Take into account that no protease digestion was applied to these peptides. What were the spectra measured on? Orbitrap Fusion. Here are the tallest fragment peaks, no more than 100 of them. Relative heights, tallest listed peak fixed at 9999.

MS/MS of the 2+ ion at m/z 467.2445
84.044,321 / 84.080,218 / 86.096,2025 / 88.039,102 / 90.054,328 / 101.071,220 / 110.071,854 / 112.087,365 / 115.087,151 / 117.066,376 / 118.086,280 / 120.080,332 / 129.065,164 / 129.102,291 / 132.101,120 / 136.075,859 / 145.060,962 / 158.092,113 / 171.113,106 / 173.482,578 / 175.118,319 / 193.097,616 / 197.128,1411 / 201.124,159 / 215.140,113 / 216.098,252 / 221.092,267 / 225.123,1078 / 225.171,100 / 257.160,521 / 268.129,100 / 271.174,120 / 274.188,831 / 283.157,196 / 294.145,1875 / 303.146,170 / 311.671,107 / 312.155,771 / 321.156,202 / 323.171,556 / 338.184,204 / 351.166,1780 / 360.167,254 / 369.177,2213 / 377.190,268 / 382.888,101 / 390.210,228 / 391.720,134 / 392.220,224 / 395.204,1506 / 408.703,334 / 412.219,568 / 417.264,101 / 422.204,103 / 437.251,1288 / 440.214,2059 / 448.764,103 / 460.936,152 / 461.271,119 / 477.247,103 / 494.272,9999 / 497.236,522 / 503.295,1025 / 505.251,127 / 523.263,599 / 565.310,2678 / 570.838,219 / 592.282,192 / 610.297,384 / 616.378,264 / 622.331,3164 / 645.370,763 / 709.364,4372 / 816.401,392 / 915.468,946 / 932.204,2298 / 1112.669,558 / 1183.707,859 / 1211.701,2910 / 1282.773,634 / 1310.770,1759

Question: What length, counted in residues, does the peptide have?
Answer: Its length is 9 residues.

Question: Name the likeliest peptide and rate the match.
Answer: [Gln->pyro-Glu]-QLSGAGYRV
Conf.: 99%

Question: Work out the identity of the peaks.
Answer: 84.044 [a1], 86.096 [immonium L/I], 101.071 [immonium Q], 112.087 [immonium R-NH3], 117.066 [int. SG-CO], 118.086 [y1], 129.065 [int. GA], 136.075 [immonium Y], 145.060 [int. SG], 193.097 [int. GY-CO], 197.128 [a2], 201.124 [int. LS], 216.098 [int. SGA], 221.092 [int. GY], 225.123 [b2], 257.160 [y2-NH3], 274.188 [y2], 283.157 [y5^2], 294.145 [b3-H2O], 311.671 [y6^2], 312.155 [b3], 351.166 [b4-H2O], 369.177 [b4], 377.190 [int. GYR], 408.703 [b8^2], 412.219 [a5], 422.204 [b5-H2O], 437.251 [y3], 440.214 [b5], 477.247 [y4-NH3], 494.272 [y4], 497.236 [b6], 565.310 [y5], 622.331 [y6], 709.364 [y7], 816.401 [b8]